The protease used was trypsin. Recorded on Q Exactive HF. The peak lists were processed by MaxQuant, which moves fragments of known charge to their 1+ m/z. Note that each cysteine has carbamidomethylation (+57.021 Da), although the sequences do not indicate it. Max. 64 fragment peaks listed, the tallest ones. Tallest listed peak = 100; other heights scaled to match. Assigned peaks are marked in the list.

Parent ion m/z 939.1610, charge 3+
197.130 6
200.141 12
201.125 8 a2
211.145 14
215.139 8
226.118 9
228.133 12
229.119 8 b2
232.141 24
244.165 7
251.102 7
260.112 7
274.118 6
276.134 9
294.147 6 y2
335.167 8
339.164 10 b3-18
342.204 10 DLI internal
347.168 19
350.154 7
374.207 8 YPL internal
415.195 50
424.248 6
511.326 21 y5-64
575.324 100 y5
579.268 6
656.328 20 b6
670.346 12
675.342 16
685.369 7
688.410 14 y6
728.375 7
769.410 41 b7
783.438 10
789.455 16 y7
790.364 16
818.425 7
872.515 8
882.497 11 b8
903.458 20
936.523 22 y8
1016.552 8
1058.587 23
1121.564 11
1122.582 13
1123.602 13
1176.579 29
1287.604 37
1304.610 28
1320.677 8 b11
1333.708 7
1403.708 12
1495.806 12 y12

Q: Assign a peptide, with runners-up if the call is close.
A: VEQADLIIFQYPLYWFTIPAIM(+15.99)K
ID confidence: high
Could also be: n/a

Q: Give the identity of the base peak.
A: The identity of the m/z 575.324 peak is y5: the last 5 residues (PAIMK), charge 1+.

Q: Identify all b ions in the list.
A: b2, b6, b7, b8 and b11.

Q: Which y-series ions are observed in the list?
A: y2, y5, y6, y7, y8 and y12.